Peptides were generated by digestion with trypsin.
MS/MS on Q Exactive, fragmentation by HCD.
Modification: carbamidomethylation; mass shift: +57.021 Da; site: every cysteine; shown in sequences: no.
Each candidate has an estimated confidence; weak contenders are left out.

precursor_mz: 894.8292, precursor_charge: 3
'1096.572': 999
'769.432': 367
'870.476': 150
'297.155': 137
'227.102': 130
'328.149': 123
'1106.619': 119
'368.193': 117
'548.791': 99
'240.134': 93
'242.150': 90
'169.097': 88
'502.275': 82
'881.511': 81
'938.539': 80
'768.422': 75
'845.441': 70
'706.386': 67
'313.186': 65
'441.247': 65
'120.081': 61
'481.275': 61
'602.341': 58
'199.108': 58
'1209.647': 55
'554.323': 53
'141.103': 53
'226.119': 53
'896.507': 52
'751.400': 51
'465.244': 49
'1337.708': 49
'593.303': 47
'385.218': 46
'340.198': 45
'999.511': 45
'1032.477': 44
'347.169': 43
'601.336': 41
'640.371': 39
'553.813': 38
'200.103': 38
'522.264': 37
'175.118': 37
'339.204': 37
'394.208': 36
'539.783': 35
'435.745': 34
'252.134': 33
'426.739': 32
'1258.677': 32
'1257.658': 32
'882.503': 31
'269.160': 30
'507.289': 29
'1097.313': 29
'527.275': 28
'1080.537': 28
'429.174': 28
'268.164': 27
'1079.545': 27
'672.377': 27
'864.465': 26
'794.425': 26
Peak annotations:
175.118: y1
502.275: y4
601.336: y5
672.377: y6
769.432: y7
385.218: y7^2
870.476: y8
435.745: y8^2
999.511: y9
1096.572: y10
548.791: y10^2
1209.647: y11
1337.708: y13
242.150: b2
313.186: b3
441.247: b4
554.323: b5
768.422: b7
881.511: b8
938.539: b9
1106.619: b11
426.739: y8-H2O^2
1079.545: y10-NH3
539.783: y10-H2O^2
864.465: y18-NH3^2
751.400: b7-NH3
141.103: PA-CO internal
169.097: PA internal
199.108: TP internal
200.103: QA internal
226.119: GPA internal
227.102: PE internal
240.134: APA internal
268.164: LGP internal
297.155: PAAG internal
328.149: PET internal
339.204: LGPA internal
368.193: PAAGA internal
465.244: PAPAAG internal
481.275: PAAGAL internal
Sequences that fit:
  LQAQLDVLGPAPAAGALPETPAVAQQR, 99%
Modifications: none; Formula: C118H196N34O37; Mass error: +5.9 ppm; Bond coverage: 18 of 26; Measured neutral mass: 2681.466 Da; Stretches of unproven order: L1-Q2, D6-V7, P10-A11, P12-A14, G15-A16, A24-Q26